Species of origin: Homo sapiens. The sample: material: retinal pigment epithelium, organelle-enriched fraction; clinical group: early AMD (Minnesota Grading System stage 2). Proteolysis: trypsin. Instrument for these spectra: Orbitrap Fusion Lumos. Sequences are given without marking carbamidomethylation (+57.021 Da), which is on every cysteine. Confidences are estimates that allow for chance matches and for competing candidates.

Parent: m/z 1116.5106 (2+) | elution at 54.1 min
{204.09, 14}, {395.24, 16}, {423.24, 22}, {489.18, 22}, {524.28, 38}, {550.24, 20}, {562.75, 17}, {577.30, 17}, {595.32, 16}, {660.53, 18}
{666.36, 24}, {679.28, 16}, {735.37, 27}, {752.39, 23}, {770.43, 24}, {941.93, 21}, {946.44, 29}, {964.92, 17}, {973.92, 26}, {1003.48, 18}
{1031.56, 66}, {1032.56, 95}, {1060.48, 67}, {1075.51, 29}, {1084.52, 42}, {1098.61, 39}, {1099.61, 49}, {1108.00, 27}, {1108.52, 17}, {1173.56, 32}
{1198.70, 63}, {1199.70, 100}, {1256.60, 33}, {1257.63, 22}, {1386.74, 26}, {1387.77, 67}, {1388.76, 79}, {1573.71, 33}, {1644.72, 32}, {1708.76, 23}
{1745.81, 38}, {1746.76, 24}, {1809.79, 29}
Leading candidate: TAIHTAAMDM[+15.9949]LGGPGIESQCR (55%); or TAIHTAAM[+15.9949]DMLGGPGIESQCR (45%)
Protein: Hydroxysteroid dehydrogenase-like protein 2 (HSDL2, Q6YN16)
Measured neutral mass: 2231.007 Da
Peak assignments (best match): 1060.48 = y10; 1084.52 = prec-CH4SO 2+; 524.28 = b5; 1573.71 = y15-CH4SO; 1256.60 = y12-CH4SO; 1173.56 = y11; 1809.79 = y17; 946.44 = y8; 1108.00 = prec-NH3 2+; 973.92 = y18 2+; 666.36 = b7; 1708.76 = y16; 423.24 = b4; 941.93 = y18-CH4SO 2+; 550.24 = y4; 1003.48 = y9; 577.30 = b6-H2O; 964.92 = y18-H2O 2+; 595.32 = b6; 679.28 = y5; 395.24 = a4